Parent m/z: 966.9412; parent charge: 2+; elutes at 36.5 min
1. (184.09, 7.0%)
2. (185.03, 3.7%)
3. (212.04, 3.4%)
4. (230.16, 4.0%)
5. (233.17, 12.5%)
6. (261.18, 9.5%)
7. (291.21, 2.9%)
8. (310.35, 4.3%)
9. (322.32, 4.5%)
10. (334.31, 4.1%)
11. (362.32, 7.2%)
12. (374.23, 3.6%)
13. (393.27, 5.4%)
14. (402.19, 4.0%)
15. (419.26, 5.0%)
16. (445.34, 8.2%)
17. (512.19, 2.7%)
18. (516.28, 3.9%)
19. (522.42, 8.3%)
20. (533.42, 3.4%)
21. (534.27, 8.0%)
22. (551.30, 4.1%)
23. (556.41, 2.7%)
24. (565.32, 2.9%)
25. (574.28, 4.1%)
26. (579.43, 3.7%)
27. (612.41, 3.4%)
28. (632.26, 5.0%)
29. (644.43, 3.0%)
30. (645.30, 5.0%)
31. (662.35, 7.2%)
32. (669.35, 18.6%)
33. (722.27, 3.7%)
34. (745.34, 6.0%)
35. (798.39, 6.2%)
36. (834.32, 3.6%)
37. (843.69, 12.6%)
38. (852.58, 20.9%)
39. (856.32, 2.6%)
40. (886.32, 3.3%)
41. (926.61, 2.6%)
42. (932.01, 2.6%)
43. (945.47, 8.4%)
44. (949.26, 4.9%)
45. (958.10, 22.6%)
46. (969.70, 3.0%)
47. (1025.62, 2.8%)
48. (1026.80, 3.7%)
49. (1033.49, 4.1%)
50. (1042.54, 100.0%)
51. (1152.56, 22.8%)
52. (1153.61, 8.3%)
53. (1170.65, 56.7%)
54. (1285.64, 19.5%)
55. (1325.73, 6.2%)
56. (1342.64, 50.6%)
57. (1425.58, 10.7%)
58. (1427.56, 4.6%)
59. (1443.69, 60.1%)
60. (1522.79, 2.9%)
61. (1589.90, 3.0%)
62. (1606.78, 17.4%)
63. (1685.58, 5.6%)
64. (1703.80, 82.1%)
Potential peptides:
* QTPYTGDQPFEFEAFR: 99%
Elemental formula: C89H121N21O28
Monoisotopic mass: 1931.8690 Da
Intensity explained: 74%
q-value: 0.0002
Precursor neutral mass: 1931.868 Da
Residues whose order the peaks leave open: Q1-T2, F15-R16
Annotated peaks: y2 at 322.32, y3 at 393.27, y4 at 522.42, y5 at 669.35, y6 at 798.39, y7 at 945.47, y8 at 1042.54, y9 at 1170.65, y10 at 1285.64, y11 at 1342.64, y12 at 1443.69, y13 at 1606.78, y14 at 1703.80, y14++ at 852.58, b2 at 230.16, y9-H2O at 1152.56, y12-H2O at 1425.58, y14-H2O++ at 843.69, b2-H2O at 212.04, b5-NH3 at 574.28, b7-H2O at 745.34, b13-H2O at 1522.79, prec-H2O++ at 958.10

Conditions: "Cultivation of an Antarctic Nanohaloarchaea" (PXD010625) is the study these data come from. Recorded for this sample: run type: fraction series; organism: Candidatus Nanohaloarchaeum antarcticus with Halorubrum lacusprofundi (enrichment co-culture); material: cells (whole cell protein extract); extract: SDS-PAGE gel slice, in-gel trypsin digest; fraction: gel slice below 52 kDa. enzyme=trypsin. The data come from Orbitrap Fusion Lumos. MS2 resolution: low (0.5 m/z tolerance).